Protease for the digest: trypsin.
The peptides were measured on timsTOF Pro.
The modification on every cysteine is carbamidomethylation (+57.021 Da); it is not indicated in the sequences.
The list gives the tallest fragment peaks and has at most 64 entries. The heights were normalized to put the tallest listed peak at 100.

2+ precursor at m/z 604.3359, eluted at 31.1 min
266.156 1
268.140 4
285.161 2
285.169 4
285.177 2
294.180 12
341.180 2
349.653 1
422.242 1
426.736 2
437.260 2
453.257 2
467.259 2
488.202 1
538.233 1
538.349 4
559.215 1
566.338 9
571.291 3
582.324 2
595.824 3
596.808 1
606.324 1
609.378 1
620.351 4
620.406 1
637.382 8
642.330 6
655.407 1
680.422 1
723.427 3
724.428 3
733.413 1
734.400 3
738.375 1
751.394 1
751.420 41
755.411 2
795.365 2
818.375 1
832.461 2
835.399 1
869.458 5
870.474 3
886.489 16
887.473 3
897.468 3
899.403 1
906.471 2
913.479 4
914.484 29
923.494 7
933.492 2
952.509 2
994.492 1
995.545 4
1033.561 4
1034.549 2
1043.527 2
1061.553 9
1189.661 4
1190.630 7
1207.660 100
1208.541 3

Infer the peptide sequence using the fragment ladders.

The 2+ precursor ion, m/z 604.3359, has neutral mass 1206.657 Da.

For the y series, read from the C-terminus and start from water plus a proton (19.018):
y2 294.180: +275.162 = perhaps F + K (order unknown)
y4 571.291: +277.111 = perhaps N + Y (order unknown)
y5 642.330: +71.039 = A
y6 755.411: +113.081 = L/I
y8 923.494: +168.083 = perhaps A + P (order unknown)
From the end of the y ladder to the whole peptide (MH+): 284.17 = perhaps Q + R (order unknown)

The b ladder begins at 1.007 (a proton) and is read from the N-terminus:
b2 285.169: +284.162 = perhaps Q + R (order unknown)
b4 453.257: +168.088 = perhaps A + P (order unknown)
b5 566.338: +113.081 = L/I
b6 637.382: +71.044 = A
b7 751.420: +114.038 = N
b8 914.484: +163.064 = Y
b9 1061.553: +147.069 = F
From: last b ion; to: whole peptide (MH+ - H2O); difference: 128.10 = K

Partial sequence: <284.162><168.088>LANYFK. Any L could be I.

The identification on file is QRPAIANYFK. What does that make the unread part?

284.162 = QR (calculated 284.160)
168.088 = PA (calculated 168.090)
Whole peptide: calculated 1206.651 Da, measured 1206.657.

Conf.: near certain, 99%
Peak annotations: {"294.180": "y2", "571.291": "y4", "642.330": "y5", "755.411": "y6", "923.494": "y8", "285.169": "b2", "453.257": "b4", "566.338": "b5", "637.382": "b6", "751.420": "b7", "914.484": "b8", "1061.553": "b9", "738.375": "y6-NH3", "906.471": "y8-NH3", "268.140": "b2-NH3", "620.351": "b6-NH3", "733.413": "b7-H2O", "734.400": "b7-NH3", "897.468": "b8-NH3", "1043.527": "b9-H2O", "538.349": "a5", "723.427": "a7", "886.489": "a8", "1033.561": "a9", "595.824": "p-NH3++", "1207.660": "p", "467.259": "PAIAN internal"}